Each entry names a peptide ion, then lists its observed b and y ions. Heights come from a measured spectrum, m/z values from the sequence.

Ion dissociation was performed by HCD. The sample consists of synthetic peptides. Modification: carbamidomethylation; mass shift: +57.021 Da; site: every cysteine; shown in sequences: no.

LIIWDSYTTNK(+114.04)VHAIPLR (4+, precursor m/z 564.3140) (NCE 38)
[175.119]=25 y1
[193.132]=1 y3²⁺
[227.175]=42 b2
[288.203]=2 y2
[340.259]=4 b3
[353.722]=9 y6²⁺
[385.256]=100 y3
[403.256]=2 y7²⁺
[498.340]=26 y4
[524.325]=8 y8²⁺
[569.377]=48 y5
[581.346]=13 y9²⁺
[631.870]=24 y10²⁺
[641.366]=2 b5
[682.394]=28 y11²⁺
[706.436]=87 y6
[763.926]=7 y12²⁺
[805.504]=39 y7
[807.442]=9 y13²⁺
[864.955]=11 y14²⁺
[1047.642]=10 y8
[1161.685]=12 y9
[1262.733]=11 y10
[1363.781]=6 y11

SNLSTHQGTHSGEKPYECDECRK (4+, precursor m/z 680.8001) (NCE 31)
[202.082]=100 b2
[315.166]=15 b3
[463.245]=10 y3
[532.249]=9 b10²⁺
[575.765]=4 b11²⁺
[592.287]=10 y4
[598.923]=6 y14³⁺
[628.755]=24 y9²⁺
[651.612]=4 y16³⁺
[692.803]=4 y10²⁺
[694.299]=7 y17³⁺
[707.314]=7 y5
[739.985]=28 y18³⁺
[757.324]=4 y11²⁺
[773.667]=22 y19³⁺
[785.835]=6 y12²⁺
[802.678]=66 y20³⁺
[829.351]=28 y13²⁺
[840.373]=38 y21³⁺
[867.345]=15 y6
[976.915]=19 y16²⁺
[996.387]=9 y7
[1040.944]=6 y17²⁺
[1109.474]=4 y18²⁺
[1159.451]=6 y8
[1256.503]=22 y9

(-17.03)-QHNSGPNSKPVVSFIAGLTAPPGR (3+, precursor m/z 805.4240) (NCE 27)
[175.119]=4 y1
[232.140]=2 y2
[249.098]=9 b2
[329.193]=5 y3
[363.141]=12 b3
[426.246]=100 y4
[450.173]=11 b4
[497.283]=37 y5
[507.195]=11 b5
[515.739]=3 b10²⁺
[565.273]=5 b11²⁺
[598.331]=66 y6
[614.807]=7 b12²⁺
[643.367]=2 y13²⁺
[658.323]=14 b13²⁺
[711.415]=20 y7
[718.290]=6 b7
[731.857]=25 b14²⁺
[768.436]=88 y8
[788.399]=22 b15²⁺
[823.918]=19 b16²⁺
[839.473]=71 y9
[852.429]=21 b17²⁺
[908.971]=5 b18²⁺
[933.417]=9 b9
[952.557]=19 y10
[954.539]=6 y19²⁺
[959.495]=5 b19²⁺
[995.013]=2 b20²⁺
[1083.587]=5 y22²⁺
[1099.626]=6 y11
[1129.538]=5 b11
[1186.658]=10 y12
[1228.607]=6 b12
[1285.726]=4 y13
[1462.707]=4 b14